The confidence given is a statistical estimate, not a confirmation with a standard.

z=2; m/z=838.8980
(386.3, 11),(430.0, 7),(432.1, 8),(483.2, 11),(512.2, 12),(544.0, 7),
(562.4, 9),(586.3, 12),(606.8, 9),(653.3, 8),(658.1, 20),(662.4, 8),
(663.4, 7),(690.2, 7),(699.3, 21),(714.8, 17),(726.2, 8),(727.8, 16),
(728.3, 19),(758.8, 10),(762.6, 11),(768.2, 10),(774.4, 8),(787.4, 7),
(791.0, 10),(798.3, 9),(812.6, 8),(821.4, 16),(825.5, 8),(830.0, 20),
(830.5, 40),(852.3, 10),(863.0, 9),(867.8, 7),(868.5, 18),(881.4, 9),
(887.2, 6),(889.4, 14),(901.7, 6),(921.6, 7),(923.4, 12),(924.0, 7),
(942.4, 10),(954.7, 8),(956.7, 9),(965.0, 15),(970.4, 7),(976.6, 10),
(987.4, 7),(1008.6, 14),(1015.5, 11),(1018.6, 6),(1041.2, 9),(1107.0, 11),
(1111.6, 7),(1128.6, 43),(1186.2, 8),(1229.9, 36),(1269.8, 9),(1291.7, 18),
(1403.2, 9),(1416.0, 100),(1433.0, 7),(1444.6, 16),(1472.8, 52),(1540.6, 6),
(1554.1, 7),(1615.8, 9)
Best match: KAADSIHEYLTWGW, very high
Calculated monoisotopic mass: 1675.7995 Da | Matched intensity: 35% | Bond coverage: 8 of 13 | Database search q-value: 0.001 | Taxon: Desulfonema magnum | Stretches of unproven order: K1-D4, S5-I6, H7-E8
Peak annotations: 386.3 b4 | 586.3 b6 | 662.4 y5 | 825.5 y6 | 830.0 precursor-H2O²⁺ | 1015.5 b9 | 1111.6 b10-NH3 | 1128.6 b10 | 1229.9 b11 | 1291.7 y10 | 1416.0 b12 | 1472.8 b13

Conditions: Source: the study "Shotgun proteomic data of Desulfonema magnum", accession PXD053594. The biological material was derived from Desulfonema magnum str. Montpellier. The sample: material: cells; medium: succinate; extract: whole-cell lysate, in-solution tryptic digest (shotgun). Peptides were produced with trypsin as the protease. Instrument: Bruker Daltonics amaZon series. The fragment scans are low resolution (about ±0.5 m/z).